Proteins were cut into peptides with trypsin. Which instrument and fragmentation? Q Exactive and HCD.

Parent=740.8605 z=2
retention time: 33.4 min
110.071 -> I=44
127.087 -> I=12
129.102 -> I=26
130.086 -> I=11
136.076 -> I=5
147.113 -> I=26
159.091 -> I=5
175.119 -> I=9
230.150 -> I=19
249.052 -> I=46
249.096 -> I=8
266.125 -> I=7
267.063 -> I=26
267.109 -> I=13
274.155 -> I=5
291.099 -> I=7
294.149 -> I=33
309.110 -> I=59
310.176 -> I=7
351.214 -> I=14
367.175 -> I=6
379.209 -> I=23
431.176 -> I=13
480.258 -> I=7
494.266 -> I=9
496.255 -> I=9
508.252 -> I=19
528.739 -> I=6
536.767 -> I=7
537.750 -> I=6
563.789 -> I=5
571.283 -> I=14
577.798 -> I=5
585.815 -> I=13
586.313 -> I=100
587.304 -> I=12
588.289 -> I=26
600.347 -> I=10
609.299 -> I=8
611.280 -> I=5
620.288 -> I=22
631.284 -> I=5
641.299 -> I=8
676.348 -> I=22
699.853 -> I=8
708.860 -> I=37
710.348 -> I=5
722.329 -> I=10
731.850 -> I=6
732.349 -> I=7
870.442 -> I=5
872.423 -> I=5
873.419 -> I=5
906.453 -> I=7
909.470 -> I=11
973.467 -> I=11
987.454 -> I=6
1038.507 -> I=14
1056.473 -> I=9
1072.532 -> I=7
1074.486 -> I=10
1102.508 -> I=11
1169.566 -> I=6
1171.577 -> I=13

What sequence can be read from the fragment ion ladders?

The precursor is at m/z 740.8605, its charge is 2+, and its neutral mass is 1479.706 Da.

From a start of water plus a proton (19.018), the y ions read from the C-terminal end:
y1 147.113: +128.095 = K
y2 294.149: +147.036 = M(+15.99)
y4 494.266: +200.117 = maybe L/I + S, or T + V; order not shown
y ion 872.423: +378.157 = a gap, left open
y ion 973.467: +101.044 = T
y ion 1102.508: +129.041 = E
Step from the last y ion to MH+: 378.21 = a gap, left open

b ions read from the N-terminal end; the starting point is a proton (1.007):
b ion 379.209: +378.202 = a gap, left open
b ion 508.252: +129.043 = E
b ion 609.299: +101.047 = T
b ion 710.348: +101.049 = T
b ion 873.419: +163.071 = Y
b ion 987.454: +114.035 = N
b ion 1074.486: +87.032 = S
How far from the last b ion to MH+ minus water? 388.22 = a gap, left open

The complement of y 294.149 lies 113.09 from b 1074.486: L/I

What the steps support is <378.202>ETTYNSLM(+15.99)K; they leave the rest open. Mass does not tell L from I, so L stands for either.

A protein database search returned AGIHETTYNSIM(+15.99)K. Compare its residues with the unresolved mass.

Gap 378.202 -> AGIH (378.202)
The peptide's calculated mass is 1479.703 Da.

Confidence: 0.99
Annotation:
imm. H 110.071
y1-H2O 129.102
y1-NH3 130.086
imm. Y 136.076
y1 147.113
y2-CH4SO 230.150
y2 294.149
a4 351.214
b4 379.209
a5 480.258
y4 494.266
b5 508.252
b10-H2O^2 528.739
b10^2 537.750
y10-CH4SO^2 588.289
b6 609.299
y10-H2O^2 611.280
y10^2 620.288
prec-CH4SO^2 708.860
b7 710.348
prec-H2O^2 731.850
prec-NH3^2 732.349
y7 872.423
b8 873.419
y8-CH4SO 909.470
y8 973.467
b9 987.454
y9-CH4SO 1038.507
b10-H2O 1056.473
b10 1074.486
y9 1102.508
b11-H2O 1169.566